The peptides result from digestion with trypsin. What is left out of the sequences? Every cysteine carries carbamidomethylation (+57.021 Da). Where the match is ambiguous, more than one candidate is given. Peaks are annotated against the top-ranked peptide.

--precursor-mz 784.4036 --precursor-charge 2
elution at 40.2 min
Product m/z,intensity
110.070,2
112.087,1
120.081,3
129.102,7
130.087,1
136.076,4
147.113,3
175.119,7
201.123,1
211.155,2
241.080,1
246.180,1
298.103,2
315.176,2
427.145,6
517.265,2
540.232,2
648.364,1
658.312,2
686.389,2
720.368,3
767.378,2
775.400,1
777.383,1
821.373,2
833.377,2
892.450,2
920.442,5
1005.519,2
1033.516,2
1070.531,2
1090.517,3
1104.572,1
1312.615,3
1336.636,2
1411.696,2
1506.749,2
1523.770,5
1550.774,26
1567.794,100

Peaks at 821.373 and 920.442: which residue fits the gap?
The match is valine (V): gap 99.069, residue mass 99.068.

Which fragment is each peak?
175.119 = y1 +R, 648.364 = y6, 1070.531 = y9 +CYV, 1312.615 = y11 +NQ, 1411.696 = y12 +V, 658.312 = b5, 821.373 = b6 +Y, 920.442 = b7 +V, 1033.516 = b8 +L, 517.265 = b8 2+, 1104.572 = b9 +A, 775.400 = precursor-H2O 2+, 1567.794 = precursor, 112.087 = imm R-NH3, 136.076 = imm Y

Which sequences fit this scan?
RVNQCYVLATSTR
Match probability: 99%
Lower-ranked matches: none close

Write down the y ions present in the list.
y1, y6, y9, y11 and y12.

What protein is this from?
Large ribosomal subunit protein eL6 (G4VTG3), residues 135 to 147.

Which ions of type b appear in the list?
b5, b6, b7, b8 and b9.